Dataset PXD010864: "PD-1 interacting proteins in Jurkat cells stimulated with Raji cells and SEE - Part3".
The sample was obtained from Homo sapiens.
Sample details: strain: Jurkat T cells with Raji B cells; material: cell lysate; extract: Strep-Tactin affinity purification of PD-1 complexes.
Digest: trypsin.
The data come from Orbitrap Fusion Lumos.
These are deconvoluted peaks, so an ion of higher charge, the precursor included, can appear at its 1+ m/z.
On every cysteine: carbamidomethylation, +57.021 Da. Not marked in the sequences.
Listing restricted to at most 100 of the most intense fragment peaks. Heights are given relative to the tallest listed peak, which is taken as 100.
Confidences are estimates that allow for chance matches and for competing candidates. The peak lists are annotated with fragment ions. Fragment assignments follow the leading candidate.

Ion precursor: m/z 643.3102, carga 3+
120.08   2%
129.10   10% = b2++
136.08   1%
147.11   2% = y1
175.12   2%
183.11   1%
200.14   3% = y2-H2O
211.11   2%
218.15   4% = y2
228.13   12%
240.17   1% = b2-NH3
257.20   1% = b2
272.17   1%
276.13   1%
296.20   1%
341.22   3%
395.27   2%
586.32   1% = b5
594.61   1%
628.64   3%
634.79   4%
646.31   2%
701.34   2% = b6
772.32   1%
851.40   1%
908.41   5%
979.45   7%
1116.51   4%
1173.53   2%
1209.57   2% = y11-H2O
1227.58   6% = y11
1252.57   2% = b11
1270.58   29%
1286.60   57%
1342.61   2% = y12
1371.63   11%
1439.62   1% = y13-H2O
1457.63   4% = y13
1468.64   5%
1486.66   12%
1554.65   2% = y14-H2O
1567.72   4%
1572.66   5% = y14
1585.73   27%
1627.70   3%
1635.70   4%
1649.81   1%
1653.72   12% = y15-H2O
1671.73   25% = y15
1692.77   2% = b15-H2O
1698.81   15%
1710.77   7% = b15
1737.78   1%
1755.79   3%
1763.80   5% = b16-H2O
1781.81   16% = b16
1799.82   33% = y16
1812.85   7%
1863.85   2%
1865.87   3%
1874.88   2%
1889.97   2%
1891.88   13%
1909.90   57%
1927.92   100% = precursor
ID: KKVDDDLGTIESLEEAK and a calcium ion in place of two protons (+37.947 Da), position not fixed by the fragments [90%]
Source protein: Myosin-10 (MYH10, P35580) | Protein positions: 1378-1394